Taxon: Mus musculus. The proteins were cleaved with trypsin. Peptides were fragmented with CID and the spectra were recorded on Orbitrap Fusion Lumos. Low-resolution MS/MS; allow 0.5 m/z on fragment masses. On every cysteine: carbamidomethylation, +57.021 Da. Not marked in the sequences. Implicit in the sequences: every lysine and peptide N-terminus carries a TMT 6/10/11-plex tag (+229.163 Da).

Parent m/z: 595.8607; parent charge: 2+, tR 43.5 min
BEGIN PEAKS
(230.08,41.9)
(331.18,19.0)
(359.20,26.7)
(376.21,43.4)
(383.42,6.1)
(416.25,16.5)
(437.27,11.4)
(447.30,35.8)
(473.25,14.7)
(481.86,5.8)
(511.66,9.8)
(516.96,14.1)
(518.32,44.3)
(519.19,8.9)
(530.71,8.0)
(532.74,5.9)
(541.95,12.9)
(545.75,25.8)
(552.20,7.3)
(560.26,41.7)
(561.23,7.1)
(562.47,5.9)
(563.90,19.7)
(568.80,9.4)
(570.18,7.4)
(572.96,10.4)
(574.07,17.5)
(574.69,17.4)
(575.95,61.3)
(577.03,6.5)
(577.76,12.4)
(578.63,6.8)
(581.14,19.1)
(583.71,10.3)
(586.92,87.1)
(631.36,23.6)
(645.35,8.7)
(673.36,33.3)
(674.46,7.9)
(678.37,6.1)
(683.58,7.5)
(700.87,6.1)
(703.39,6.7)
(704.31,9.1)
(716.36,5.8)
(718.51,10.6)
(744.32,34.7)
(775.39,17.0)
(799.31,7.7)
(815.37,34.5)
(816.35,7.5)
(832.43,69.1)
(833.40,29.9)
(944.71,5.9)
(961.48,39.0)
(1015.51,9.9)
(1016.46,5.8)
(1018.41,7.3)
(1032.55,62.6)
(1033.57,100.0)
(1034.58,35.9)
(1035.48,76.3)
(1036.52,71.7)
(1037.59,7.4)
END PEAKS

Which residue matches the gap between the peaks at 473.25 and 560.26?
Delta = 87.01; match: serine (S) (residue mass 87.03).

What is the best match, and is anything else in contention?
EGGSLAAK
Match confidence: 0.99

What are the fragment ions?
y1 376.21; y2 447.30; y3 518.32; y4 631.36; y5 718.51; y6 775.39; y7 832.43; b1 359.20; b2 416.25; b3 473.25; b4 560.26; b5 673.36; b6 744.32; b7 815.37; a1 331.18; a5 645.35; a6 716.36; parent-18^2+ 586.92; y3 isotope 519.19; b4 isotope 561.23; b5 isotope 674.46; b7 isotope 816.35; y7 isotope 833.40